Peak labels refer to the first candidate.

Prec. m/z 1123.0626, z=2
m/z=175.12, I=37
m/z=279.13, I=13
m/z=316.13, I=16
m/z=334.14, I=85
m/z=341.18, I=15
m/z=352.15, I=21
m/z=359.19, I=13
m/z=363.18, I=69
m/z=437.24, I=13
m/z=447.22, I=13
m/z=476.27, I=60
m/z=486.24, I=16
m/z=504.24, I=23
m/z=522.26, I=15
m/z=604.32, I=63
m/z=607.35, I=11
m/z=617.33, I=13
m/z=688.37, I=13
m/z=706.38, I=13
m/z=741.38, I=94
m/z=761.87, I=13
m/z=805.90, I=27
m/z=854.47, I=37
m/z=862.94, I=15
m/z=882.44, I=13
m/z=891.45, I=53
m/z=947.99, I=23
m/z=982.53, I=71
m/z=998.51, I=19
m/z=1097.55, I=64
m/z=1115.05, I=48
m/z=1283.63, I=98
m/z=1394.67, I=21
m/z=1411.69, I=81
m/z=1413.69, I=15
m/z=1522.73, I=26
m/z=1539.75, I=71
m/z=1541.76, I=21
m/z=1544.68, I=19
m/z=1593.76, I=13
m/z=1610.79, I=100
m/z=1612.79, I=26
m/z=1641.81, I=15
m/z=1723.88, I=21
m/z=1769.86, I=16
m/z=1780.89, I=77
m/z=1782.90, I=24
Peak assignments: 1610.79 y13; 1283.63 y10; 741.38 y6; 334.14 b3-H2O; 1411.69 y11; 1780.89 y15; 982.53 y8; 1539.75 y12; 363.18 y3; 1097.55 y9; 604.32 y5; 476.27 y4; 175.12 y1; 854.47 y7; 805.90 y13 2+; 1522.73 y12-NH3; 504.24 b5-H2O; 352.15 b3; 1394.67 y11-NH3; 1723.88 y14; 1769.86 b15; 522.26 b5; 1641.81 b14; 359.19 internal STIG; 447.22 b4-H2O; 617.33 b6-H2O; 688.37 b7-H2O; 706.38 b7; 761.87 y12-NH3 2+; 882.44 y15-NH3 2+; 1593.76 y13-NH3
Possible identities:
  YSTIGLAQQWDQLHQLGMR | 0.99
Modifications: none
Calculated mass: 2244.1110 Da
Precursor mass error: -0.1 ppm
Matched intensity: 79%
Bond coverage: 15 of 18
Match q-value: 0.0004
Protein's organism: Mus musculus
Neutral mass: 2244.111 Da
Order not fixed by the main ion series: Y1-T3, G17-M18

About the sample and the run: Organism: Mus musculus. Sample conditions: material: brain. Peptides were produced with trypsin as the protease. MS used: Q Exactive.